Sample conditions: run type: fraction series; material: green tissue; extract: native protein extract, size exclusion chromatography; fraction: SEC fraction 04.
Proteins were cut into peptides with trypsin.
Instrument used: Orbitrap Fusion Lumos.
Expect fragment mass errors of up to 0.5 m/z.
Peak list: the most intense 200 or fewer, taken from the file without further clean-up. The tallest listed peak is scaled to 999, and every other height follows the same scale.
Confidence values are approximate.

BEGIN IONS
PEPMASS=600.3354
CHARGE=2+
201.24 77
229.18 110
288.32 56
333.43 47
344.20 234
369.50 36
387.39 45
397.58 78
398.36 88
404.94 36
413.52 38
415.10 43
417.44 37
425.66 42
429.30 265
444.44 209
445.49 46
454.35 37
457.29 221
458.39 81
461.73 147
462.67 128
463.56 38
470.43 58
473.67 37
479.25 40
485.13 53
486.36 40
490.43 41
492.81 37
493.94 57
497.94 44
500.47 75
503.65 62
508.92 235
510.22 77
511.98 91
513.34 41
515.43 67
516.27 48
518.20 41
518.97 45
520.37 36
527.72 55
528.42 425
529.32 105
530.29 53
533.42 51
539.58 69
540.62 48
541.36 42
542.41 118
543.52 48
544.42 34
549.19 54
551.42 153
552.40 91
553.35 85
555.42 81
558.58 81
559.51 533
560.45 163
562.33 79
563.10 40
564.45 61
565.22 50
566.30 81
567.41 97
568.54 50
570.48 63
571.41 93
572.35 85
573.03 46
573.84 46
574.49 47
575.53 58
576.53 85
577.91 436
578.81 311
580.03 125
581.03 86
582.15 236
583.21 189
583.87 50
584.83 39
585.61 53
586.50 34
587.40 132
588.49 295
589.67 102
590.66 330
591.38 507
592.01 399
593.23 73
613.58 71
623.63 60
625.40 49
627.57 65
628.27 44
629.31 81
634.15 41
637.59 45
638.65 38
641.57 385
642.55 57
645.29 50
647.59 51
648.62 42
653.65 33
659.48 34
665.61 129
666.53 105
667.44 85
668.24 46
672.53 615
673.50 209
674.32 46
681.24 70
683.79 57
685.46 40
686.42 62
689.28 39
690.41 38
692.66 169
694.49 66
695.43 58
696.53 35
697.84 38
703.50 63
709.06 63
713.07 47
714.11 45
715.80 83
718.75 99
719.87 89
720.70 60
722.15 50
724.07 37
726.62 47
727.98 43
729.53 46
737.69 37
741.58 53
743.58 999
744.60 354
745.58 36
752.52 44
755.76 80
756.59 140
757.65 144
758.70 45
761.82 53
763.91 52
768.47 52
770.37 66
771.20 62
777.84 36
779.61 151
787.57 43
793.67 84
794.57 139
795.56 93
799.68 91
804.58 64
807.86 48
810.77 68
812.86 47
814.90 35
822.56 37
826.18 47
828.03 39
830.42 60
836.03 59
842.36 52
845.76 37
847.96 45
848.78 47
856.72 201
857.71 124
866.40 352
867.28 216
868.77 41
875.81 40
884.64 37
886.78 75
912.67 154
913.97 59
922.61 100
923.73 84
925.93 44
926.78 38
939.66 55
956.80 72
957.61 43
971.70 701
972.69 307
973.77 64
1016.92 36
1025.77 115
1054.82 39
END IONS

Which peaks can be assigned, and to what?
288.32: y2 +IR, 387.39: y3 +V, 444.44: y4 +G, 559.51: y5 +D, 672.53: y6 +I, 743.58: y7 +A, 856.72: y8 +I, 971.70: y9 +D, 229.18: b2 +VE, 344.20: b3 +D, 457.29: b4 +I, 528.42: b5 +A, 641.57: b6 +I, 756.59: b7 +D, 912.67: b9 +GV, 1025.77: b10 +I, 201.24: a2, 591.38: precursor-H2O++, 445.49: y4 13C, 458.39: b4 13C, 529.32: b5 13C, 560.45: y5 13C, 642.55: b6 13C, 673.50: y6 13C, 744.60: y7 13C, 857.71: y8 13C, 972.69: y9 13C

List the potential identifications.
VEDIAIDGVIR
Assignment confidence: confident, 99%

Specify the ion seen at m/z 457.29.
For m/z 457.29, the assignment is b4: the first 4 residues (VEDI), charge 1+.

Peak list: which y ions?
y2, y3, y4, y5, y6, y7, y8 and y9.

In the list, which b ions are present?
b2, b3, b4, b5, b6, b7, b9 and b10.